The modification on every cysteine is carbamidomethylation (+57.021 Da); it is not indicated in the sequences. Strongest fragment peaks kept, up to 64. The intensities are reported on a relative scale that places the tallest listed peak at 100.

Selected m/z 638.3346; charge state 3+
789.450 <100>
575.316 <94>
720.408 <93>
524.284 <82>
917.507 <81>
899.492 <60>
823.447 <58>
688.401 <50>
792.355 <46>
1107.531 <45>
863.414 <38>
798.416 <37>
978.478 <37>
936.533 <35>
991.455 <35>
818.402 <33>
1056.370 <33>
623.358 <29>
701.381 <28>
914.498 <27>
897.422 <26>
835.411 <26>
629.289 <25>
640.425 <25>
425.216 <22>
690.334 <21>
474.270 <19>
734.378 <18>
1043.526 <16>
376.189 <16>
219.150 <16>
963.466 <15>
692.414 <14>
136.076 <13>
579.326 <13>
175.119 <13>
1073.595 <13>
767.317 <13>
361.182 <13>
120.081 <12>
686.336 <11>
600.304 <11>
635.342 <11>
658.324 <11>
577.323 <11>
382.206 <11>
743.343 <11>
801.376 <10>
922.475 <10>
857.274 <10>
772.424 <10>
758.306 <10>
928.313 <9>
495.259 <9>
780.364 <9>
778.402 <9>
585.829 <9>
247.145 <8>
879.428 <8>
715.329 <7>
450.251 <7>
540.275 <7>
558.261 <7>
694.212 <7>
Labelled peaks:
  175.119 y1
  361.182 y3
  474.270 y4
  575.316 y5
  688.401 y6
  789.450 y7
  917.507 y8
  1073.595 y10
  585.829 y11^2
  247.145 b2
  376.189 b3
  743.343 b6
  897.422 b8
  772.424 y7-NH3
  899.492 y8-H2O
  450.251 y8-H2O^2
  978.478 b9-H2O
  219.150 a2
  382.206 int(PGVQ)
  120.081 immonium F
  136.076 immonium Y
Candidates, best first:
- FVEFYGPGVQTLTLADR	high
Elemental formula: C89H133N21O26
Precursor mass error: +4.7 ppm
Intensity explained: 38%
Bonds covered: 12 of 16
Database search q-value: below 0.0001
From protein: aconitate hydratase (BN1205_067770, B9Q836)

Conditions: Species in the dataset: Homo sapiens and Toxoplasma gondii RH. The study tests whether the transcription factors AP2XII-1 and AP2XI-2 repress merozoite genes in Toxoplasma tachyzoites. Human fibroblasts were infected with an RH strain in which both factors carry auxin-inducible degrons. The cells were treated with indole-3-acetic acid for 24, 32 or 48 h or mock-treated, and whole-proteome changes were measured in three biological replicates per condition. Experimental condition: strain: RH AP2XII-1 mAID / AP2XI-2 mAID; material: infected human foreskin fibroblast cells; genotype: AP2XII-1 and AP2XI-2 conditional double knockdown (auxin-inducible degron); treatment: indole-3-acetic acid (AP2 depletion); time: 48 h; medium: DMEM with 10% fetal bovine serum. Proteins were cut into peptides with trypsin. Measured on Q Exactive HF.